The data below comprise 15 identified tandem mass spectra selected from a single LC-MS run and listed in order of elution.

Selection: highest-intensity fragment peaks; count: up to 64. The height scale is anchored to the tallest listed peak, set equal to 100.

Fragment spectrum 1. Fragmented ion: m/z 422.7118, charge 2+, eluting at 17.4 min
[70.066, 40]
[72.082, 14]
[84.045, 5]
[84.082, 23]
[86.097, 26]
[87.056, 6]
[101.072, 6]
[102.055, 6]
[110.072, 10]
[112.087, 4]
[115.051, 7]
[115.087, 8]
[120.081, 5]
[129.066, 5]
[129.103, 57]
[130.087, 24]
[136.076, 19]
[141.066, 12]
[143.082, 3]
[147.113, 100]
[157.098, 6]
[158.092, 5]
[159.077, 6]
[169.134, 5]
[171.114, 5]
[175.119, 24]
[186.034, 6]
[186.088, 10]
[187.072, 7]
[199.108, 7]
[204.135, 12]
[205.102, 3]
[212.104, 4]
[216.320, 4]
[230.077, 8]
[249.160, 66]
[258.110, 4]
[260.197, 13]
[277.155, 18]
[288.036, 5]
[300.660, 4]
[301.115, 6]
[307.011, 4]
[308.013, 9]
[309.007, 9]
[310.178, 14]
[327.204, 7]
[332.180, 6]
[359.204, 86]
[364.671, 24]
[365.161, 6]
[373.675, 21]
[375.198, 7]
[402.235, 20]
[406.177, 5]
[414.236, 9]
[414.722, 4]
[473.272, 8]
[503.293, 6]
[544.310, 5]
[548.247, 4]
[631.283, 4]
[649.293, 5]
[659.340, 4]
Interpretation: GGADAAPTKG 90%
Fragment ions: 70.07: P immonium, 84.08: K-17 immonium, 402.24: y4, 204.14: y2, 186.09: b3, 473.27: y5, 115.05: b2, 301.12: b4, 87.06: a2, 544.31: y6, 158.09: a3, 659.34: y7

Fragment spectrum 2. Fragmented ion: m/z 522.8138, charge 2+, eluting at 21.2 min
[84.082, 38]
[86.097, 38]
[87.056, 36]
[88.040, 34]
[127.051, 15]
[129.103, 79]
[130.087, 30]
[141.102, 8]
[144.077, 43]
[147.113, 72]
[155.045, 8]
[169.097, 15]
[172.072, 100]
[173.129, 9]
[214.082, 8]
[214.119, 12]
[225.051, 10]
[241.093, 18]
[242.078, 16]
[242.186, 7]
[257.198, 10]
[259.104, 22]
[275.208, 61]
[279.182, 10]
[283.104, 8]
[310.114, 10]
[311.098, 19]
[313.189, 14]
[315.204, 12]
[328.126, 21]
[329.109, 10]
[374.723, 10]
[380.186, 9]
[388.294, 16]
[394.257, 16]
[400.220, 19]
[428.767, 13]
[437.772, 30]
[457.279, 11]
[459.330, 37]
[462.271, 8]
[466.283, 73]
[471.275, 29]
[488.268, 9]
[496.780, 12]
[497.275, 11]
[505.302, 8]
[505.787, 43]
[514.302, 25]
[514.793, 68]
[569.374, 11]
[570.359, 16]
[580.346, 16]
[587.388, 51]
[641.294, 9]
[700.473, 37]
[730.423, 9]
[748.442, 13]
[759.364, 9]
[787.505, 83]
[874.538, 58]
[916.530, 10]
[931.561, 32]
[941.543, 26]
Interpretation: KPAPAPPAPAK 90%
Fragment ions: 129.10: y1-18, 147.11: y1, 84.08: K-17 immonium, 130.09: y1-17, 514.30: precursor-17(2+), 580.35: y6, 748.44: y8, 315.20: y3, 374.72: y8(2+), 916.53: y10, 279.18: b3-18, 730.42: b8
Probably co-isolated: NGSSIQAIKK/2 at m/z 523.30, with 172.07: b2, 259.10: b3, 275.21: y2, 388.29: y3, 459.33: y4, 587.39: y5, 700.47: y6, 787.51: y7, 874.54: y8, 931.56: y9

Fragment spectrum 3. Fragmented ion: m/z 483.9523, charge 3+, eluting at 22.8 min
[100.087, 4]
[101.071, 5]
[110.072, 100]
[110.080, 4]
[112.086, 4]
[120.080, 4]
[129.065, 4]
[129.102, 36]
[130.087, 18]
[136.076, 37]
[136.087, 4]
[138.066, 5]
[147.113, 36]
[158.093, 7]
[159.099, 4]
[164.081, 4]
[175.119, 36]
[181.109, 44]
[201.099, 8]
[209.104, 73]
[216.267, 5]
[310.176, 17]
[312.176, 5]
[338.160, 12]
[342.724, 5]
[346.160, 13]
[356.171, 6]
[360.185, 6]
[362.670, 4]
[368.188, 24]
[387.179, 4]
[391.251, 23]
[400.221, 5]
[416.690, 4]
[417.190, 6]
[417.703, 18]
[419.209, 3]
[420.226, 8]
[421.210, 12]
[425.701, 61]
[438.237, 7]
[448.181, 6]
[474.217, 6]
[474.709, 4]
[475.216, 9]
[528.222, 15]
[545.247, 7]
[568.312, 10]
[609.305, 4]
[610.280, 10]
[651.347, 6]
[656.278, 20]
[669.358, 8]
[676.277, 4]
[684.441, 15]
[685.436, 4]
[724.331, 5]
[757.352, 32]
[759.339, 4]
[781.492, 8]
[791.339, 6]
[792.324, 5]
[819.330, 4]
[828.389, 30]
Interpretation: KEAAPATPPAAAVKK 90%
Fragment ions: 129.10: y1-18, 147.11: y1, 391.25: y8(2+), 130.09: y1-17, 684.44: y7, 568.31: b6, 781.49: y8, 669.36: b7, 651.35: b7-18, 400.22: b4, 342.72: y7(2+)
Probably co-isolated: HAFGDQYK/2 at m/z 483.23, with 209.10: b2, 310.18: y2, 356.17: b3, 438.24: y3, 528.22: b5, 610.28: y5, 656.28: b6, 757.35: y6, 828.39: y7

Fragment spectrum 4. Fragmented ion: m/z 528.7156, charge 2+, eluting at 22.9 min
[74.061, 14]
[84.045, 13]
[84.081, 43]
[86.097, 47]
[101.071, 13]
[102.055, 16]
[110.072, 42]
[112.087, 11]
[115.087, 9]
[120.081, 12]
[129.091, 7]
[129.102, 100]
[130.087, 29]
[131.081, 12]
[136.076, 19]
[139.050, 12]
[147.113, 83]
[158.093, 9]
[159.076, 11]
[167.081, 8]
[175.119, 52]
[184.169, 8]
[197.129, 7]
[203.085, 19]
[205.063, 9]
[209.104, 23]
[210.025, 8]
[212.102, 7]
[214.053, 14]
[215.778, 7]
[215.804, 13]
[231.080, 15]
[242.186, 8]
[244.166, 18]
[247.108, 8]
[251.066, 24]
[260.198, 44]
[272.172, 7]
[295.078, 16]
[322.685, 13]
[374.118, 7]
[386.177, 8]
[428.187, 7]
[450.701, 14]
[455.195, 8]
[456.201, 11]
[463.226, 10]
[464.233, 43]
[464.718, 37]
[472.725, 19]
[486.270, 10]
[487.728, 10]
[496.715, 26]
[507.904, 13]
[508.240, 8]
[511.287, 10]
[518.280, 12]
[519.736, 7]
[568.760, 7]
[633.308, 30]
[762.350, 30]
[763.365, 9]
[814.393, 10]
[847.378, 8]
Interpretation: M[+15.9949]M[+15.9949]EDEELK 99%
Fragment ions: 129.10: y1-18, 147.11: y1, 86.10: L/I immonium, 260.20: y2, 84.08: K-17 immonium, 762.35: y6, 633.31: y5, 130.09: y1-17, 496.72: precursor-64(2+), 102.06: E immonium, 295.08: b2, 231.08: b2-64, 84.05: E-18 immonium, 518.28: y4, 242.19: y2-18, 455.20: y7(2+), 374.12: EDE internal

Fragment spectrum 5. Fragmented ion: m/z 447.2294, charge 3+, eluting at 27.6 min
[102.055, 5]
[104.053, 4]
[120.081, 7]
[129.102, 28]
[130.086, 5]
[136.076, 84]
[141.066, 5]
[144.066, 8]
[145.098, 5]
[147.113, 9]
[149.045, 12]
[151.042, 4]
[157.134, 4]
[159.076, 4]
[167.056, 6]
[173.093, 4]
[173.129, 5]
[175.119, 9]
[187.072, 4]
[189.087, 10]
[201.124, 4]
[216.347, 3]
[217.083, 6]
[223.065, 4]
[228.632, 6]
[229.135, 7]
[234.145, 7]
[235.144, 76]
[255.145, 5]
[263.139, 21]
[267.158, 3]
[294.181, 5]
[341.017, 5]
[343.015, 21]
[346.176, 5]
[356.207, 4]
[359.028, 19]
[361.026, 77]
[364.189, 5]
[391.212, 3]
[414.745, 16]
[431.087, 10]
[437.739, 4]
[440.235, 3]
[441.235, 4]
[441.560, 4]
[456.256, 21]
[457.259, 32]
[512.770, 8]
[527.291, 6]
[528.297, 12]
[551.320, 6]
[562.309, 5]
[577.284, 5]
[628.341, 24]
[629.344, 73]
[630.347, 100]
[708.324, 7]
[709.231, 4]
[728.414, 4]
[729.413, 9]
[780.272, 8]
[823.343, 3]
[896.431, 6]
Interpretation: DTVKDTEEKFK 90%
Fragment ions: 129.10: y1-18, 189.09: a2, 147.11: y1, 512.77: y8(2+), 120.08: F immonium, 896.43: y7, 217.08: b2, 551.32: y4, 130.09: y1-17, 562.31: y9(2+), 102.06: E immonium, 294.18: y2, 441.56: precursor-17(3+), 391.21: y6(2+), 267.16: y4-18(2+)

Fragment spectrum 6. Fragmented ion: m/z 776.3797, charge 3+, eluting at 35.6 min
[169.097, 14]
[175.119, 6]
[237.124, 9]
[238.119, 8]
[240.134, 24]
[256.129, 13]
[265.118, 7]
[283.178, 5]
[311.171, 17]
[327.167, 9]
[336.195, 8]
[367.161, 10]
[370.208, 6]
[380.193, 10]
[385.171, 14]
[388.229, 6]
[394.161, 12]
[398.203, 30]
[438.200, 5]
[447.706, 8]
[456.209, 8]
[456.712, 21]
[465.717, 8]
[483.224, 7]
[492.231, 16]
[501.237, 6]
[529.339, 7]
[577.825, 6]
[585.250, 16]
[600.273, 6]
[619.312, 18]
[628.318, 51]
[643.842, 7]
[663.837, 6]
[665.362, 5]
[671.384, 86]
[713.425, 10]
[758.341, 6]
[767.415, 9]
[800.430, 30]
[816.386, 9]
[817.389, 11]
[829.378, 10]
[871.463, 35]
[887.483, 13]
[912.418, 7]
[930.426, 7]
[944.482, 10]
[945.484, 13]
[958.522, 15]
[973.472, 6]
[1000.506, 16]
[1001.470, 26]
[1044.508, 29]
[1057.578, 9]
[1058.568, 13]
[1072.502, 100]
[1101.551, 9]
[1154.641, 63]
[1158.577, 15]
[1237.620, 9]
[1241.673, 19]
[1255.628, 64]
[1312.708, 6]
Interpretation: ADRQEGTATAAPGTEAEPSVAAAR 99%
Fragment ions: 1072.50: b11, 671.38: y7, 1255.63: y13, 628.32: y13(2+), 871.46: y9, 800.43: y8, 1044.51: a11, 1001.47: b10, 240.13: AAP internal, 456.71: b9-18(2+), 619.31: y13-18(2+), 492.23: b10-18(2+), 585.25: PGTEAE internal, 1000.51: y10, 1158.58: y12, 385.17: PGTE internal, 169.10: AP internal, 256.13: PGT internal, 829.38: b8, 1237.62: y13-18, 1101.55: y11, 327.17: APGT internal, 456.21: PGTEA internal, 238.12: PGT-18 internal, 465.72: b9(2+), 336.20: y7(2+), 912.42: b9-18, 930.43: b9, 758.34: b7, 388.23: y4, 175.12: y1, 973.47: a10, 600.27: b5, 501.24: b10(2+), 663.84: y14(2+)

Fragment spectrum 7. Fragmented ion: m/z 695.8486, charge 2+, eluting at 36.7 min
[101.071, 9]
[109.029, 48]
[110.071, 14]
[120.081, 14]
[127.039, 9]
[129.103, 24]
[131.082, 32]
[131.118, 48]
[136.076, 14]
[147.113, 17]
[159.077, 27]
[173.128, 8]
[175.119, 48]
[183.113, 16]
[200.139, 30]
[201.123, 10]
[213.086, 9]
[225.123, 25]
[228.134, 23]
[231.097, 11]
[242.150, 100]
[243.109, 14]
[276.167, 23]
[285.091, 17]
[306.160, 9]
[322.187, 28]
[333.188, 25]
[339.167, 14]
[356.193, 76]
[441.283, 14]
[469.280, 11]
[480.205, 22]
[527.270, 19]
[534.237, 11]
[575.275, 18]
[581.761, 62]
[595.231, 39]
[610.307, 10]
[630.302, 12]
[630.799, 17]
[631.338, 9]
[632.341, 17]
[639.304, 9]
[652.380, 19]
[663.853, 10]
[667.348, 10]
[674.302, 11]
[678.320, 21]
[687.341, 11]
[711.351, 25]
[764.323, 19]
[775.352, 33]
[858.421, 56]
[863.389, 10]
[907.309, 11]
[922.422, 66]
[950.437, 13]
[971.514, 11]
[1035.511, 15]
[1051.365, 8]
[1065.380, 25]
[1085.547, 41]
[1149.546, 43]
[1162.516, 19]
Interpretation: LQNIFTM[+15.9949]GHGTR 99%
Fragment ions: 242.15: b2, 356.19: b3, 922.42: y8, 858.42: y8-64, 175.12: y1, 1149.55: y10, 1085.55: y10-64, 775.35: y7, 131.08: GT-28 internal, 200.14: NI-28 internal, 159.08: GT internal, 225.12: b2-17, 333.19: y3, 711.35: y7-64, 228.13: NI internal, 276.17: y2, 527.27: y5, 575.28: y10(2+), 630.80: y11-17(2+), 1035.51: y9, 339.17: b3-17, 120.08: F immonium, 110.07: H immonium, 243.11: QN internal, 441.28: a4, 630.30: y11-18(2+), 687.34: precursor-17(2+), 674.30: y6, 469.28: b4, 610.31: y6-64, 663.85: precursor-64(2+), 101.07: Q immonium, 639.30: y11(2+)

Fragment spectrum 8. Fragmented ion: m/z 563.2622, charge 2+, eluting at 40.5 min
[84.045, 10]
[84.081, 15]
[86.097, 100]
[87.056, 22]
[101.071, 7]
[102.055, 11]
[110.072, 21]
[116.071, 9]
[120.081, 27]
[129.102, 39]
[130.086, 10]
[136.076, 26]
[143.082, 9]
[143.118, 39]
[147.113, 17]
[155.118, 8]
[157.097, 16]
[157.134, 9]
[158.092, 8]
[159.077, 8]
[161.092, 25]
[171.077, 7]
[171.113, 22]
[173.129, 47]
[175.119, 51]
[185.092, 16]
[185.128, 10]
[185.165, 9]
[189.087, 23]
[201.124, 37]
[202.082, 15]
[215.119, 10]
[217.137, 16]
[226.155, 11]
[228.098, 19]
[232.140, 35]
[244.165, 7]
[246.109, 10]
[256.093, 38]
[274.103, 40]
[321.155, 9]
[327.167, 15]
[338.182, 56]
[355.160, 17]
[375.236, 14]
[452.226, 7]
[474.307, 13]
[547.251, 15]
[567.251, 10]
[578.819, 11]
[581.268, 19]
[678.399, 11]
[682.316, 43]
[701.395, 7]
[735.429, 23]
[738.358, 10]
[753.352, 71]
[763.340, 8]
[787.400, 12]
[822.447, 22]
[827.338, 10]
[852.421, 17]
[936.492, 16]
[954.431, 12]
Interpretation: DGTVATSFDGR 99%
Fragment ions: 753.35: y7, 175.12: y1, 682.32: y6, 274.10: b3, 256.09: b3-18, 232.14: y2, 120.08: F immonium, 581.27: y5, 355.16: b4-18, 852.42: y8, 246.11: a3, 158.09: y1-17

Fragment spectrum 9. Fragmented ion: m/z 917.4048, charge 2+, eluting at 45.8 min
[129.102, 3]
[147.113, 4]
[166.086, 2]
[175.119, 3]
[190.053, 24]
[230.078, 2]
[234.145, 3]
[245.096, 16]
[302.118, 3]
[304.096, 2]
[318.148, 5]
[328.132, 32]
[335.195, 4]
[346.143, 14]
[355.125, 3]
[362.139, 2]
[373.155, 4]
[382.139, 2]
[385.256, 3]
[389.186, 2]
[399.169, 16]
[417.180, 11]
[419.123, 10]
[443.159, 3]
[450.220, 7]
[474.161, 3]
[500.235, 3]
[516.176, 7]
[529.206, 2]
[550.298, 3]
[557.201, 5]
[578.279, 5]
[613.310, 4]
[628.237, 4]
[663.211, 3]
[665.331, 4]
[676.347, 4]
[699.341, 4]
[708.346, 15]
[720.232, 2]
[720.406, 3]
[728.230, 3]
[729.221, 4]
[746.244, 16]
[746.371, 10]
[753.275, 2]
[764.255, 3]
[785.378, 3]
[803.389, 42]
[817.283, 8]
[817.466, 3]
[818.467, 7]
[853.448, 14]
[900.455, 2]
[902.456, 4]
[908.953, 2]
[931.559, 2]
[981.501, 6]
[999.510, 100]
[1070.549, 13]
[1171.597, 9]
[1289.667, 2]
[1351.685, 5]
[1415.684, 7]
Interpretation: [+42.0106]-M[+15.9949]NDPM[+15.9949]TAPVGPAQDTSK 99%
Fragment ions: 999.51: y10, 803.39: y8, 328.13: PM[+15.9949]T-18 internal, 190.05: b1, 245.10: PM[+15.9949] internal, 746.24: b6-18, 708.35: y14(2+), 346.14: PM[+15.9949]T internal, 1070.55: y11, 417.18: PM[+15.9949]TA internal, 419.12: b3, 746.37: y7, 1171.60: y12, 817.28: b7-18, 516.18: b4, 1415.68: y14, 450.22: y4, 981.50: y10-18, 578.28: y5, 1351.69: y14-64, 699.34: y14-18(2+), 335.20: y3, 676.35: y14-64(2+), 902.46: y9, 147.11: y1, 234.15: y2, 663.21: b5, 550.30: PVGPAQ internal, 355.13: b3-64, 764.26: b6, 129.10: y1-18, 785.38: y8-18, 230.08: ND internal, 304.10: b2

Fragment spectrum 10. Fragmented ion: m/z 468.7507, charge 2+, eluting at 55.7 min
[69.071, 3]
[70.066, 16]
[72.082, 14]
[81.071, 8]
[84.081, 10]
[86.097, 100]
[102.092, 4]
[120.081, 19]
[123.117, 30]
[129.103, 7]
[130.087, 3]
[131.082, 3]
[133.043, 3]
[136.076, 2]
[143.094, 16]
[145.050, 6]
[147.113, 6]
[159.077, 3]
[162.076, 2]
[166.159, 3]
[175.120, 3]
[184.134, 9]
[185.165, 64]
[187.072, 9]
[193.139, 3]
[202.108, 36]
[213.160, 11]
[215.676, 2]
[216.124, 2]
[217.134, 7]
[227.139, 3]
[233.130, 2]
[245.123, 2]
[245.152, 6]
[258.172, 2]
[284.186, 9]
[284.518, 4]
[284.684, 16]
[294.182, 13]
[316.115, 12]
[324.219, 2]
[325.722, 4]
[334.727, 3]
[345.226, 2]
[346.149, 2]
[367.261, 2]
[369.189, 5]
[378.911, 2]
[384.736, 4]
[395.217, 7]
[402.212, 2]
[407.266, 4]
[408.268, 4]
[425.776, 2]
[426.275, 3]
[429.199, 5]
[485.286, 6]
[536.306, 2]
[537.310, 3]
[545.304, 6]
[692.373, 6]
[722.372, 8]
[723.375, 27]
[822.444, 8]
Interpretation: FPFAEAVR 90%
Fragment ions: 120.08: F immonium, 70.07: P immonium, 72.08: V immonium, 395.22: y7(2+), 217.13: a2, 692.37: y6, 545.30: y5, 175.12: y1, 345.23: y3

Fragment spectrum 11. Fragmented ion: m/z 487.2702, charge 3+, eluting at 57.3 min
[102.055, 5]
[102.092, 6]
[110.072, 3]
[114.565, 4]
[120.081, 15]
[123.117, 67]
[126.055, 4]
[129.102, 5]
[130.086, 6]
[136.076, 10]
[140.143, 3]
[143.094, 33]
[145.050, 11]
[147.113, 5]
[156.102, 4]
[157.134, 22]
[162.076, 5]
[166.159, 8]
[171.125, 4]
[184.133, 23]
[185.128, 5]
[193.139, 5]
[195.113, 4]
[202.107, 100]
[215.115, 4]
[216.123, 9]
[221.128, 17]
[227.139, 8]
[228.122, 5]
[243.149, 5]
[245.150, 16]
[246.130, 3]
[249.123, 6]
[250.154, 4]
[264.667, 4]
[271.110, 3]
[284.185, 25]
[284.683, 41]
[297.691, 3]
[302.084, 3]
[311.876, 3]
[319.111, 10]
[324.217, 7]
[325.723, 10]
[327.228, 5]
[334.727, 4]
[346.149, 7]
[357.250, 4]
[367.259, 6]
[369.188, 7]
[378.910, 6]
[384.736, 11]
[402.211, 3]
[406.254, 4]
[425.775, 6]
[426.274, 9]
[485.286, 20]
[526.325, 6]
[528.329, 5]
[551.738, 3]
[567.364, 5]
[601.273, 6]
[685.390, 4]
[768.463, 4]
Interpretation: AITFYLEQHPLK 90%
Fragment ions: 157.13: a2, 120.08: F immonium, 136.08: Y immonium, 130.09: y1-17, 129.10: y1-18, 102.06: E immonium, 185.13: b2, 147.11: y1, 357.25: y3, 110.07: H immonium

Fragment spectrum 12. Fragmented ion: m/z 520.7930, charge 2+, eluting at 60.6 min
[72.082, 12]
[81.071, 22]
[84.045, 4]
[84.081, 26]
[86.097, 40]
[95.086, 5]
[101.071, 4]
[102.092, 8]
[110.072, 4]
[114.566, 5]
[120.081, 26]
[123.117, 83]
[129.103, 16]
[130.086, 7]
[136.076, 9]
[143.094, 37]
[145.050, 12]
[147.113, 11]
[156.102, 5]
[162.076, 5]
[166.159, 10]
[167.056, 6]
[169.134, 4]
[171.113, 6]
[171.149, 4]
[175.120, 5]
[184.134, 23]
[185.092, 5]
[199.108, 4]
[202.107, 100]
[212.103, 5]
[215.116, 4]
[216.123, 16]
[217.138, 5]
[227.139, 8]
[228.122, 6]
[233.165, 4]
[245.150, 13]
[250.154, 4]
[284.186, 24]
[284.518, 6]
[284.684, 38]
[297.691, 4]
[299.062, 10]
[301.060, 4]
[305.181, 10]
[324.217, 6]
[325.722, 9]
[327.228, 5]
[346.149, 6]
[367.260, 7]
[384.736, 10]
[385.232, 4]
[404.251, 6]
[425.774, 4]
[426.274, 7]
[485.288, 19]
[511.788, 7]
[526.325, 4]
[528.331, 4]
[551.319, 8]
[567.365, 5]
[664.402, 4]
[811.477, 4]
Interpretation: QTFLFVGTK 99%
Fragment ions: 86.10: L/I immonium, 84.08: K-17 immonium, 120.08: F immonium, 129.10: y1-18, 72.08: V immonium, 147.11: y1, 305.18: y3, 551.32: y5, 130.09: y1-17, 511.79: precursor-18(2+), 404.25: y4, 212.10: b2-18, 84.05: Q-17 immonium, 811.48: y7, 101.07: a1, 664.40: y6

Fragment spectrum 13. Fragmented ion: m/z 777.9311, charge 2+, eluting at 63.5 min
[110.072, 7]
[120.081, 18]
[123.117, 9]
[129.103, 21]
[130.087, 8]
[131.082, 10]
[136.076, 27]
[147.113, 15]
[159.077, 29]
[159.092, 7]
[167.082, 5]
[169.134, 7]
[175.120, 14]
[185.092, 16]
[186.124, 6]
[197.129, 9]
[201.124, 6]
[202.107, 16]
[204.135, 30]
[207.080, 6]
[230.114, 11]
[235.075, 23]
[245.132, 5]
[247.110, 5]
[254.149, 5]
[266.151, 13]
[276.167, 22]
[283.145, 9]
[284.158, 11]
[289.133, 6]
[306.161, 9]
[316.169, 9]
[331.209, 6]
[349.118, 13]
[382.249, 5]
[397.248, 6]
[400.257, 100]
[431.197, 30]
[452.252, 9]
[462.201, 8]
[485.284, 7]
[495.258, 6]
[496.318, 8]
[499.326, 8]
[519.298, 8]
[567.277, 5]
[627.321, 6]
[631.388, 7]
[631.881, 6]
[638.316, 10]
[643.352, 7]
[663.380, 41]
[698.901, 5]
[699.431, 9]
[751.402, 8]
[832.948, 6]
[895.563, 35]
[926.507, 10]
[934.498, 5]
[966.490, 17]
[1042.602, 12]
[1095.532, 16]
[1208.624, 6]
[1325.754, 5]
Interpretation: SAAPSVM[+15.9949]PVSLVPVGK 99%
Fragment ions: 400.26: y4, 663.38: y13(2+), 895.56: y9, 204.14: y2, 431.20: PSVM[+15.9949] internal, 159.08: b2, 129.10: y1-18, 147.11: y1, 1042.60: y10, 230.11: b3, 131.08: a2, 496.32: PVSLV internal, 499.33: y5, 130.09: y1-17, 495.26: b6-18, 627.32: PSVM[+15.9949]PV internal, 186.12: y2-18, 397.25: PVSL internal, 254.15: PVG internal, 382.25: y4-18, 1325.75: y13, 698.90: y14(2+)
Probably co-isolated: M[+15.9949]SNLESQLADSFAK/2 at m/z 778.87, with 235.08: b2, 349.12: b3, 452.25: y4, 462.20: b4, 567.28: y5, 638.32: y6, 751.40: y7, 966.49: y9, 1095.53: y10, 1208.62: y11

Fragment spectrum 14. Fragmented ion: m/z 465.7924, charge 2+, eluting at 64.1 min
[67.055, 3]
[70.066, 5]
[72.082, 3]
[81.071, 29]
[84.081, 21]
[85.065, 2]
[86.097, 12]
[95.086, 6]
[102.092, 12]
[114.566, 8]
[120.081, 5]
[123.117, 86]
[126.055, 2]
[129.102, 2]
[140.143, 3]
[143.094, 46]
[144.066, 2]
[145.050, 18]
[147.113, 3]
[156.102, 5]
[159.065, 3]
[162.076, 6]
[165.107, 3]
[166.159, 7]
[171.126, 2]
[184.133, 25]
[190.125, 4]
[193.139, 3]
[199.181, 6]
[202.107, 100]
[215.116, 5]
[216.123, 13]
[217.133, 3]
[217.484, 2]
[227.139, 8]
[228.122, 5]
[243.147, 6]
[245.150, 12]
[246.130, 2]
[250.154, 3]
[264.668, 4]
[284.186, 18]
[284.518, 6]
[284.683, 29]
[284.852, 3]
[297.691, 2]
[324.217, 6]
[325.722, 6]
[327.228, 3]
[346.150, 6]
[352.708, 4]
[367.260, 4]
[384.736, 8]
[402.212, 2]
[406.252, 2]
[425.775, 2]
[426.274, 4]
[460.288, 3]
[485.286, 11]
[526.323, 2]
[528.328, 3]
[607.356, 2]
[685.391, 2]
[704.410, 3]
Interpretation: IIPFVSVR 90%
Fragment ions: 86.10: L/I immonium, 199.18: a2, 120.08: F immonium, 70.07: P immonium, 352.71: y6(2+), 704.41: y6, 72.08: V immonium, 460.29: y4, 607.36: y5

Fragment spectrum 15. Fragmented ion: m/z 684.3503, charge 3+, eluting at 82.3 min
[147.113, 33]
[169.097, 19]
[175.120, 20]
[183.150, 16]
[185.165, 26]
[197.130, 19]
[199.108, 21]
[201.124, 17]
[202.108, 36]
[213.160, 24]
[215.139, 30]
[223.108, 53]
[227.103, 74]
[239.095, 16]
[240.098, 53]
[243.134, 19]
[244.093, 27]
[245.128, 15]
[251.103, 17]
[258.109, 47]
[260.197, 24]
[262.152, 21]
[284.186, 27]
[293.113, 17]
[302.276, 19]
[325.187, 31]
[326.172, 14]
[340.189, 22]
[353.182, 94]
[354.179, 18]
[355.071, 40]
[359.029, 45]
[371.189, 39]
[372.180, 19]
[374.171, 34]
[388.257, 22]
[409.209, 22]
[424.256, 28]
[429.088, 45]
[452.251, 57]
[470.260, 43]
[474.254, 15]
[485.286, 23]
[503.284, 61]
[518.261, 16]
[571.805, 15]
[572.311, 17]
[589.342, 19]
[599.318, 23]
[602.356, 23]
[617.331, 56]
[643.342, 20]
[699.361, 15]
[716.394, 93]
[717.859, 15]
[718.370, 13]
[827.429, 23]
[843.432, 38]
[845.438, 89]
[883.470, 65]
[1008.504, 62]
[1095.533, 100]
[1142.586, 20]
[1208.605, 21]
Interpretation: EQLVFPEISYENVDQIK 99%
Fragment ions: 1095.53: y9, 353.18: b3-18, 716.39: y6, 845.44: y7, 227.10: PE internal, 1008.50: y8, 503.28: y4, 452.25: b4-18, 617.33: b5, 223.11: SY-28 internal, 240.10: b2-18, 258.11: b2, 470.26: b4, 371.19: b3, 843.43: b7, 374.17: FPE internal, 147.11: y1, 215.14: EI-28 internal, 244.09: EN internal, 185.17: LV-28 internal, 260.20: y2, 213.16: LV internal, 599.32: b5-18, 602.36: y5, 827.43: y7-18, 340.19: PEI internal, 388.26: y3, 199.11: PE-28 internal, 1208.61: y10, 243.13: EI internal, 293.11: YE internal, 201.12: IS internal, 251.10: SY internal, 699.36: y6-17, 717.86: y12(2+), 245.13: FP internal

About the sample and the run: In terms of species, the sample is from Ectocarpus siliculosus. The study surveys histone post-translational modifications in the brown alga Ectocarpus by mass spectrometry of gel-purified histones. It combines this census with ChIP-seq and RNA-seq of sporophyte and gametophyte generations to relate histone marks to generation-biased gene expression. The deposited runs are identification runs. Conditions of this sample: strain: Ec32; material: histones from isolated nuclei; extract: acid-extracted histones, SDS-PAGE gel band, protease digest. Peptides were produced with trypsin as the protease. Peptides were fragmented with HCD and the spectra were recorded on Q Exactive HF-X.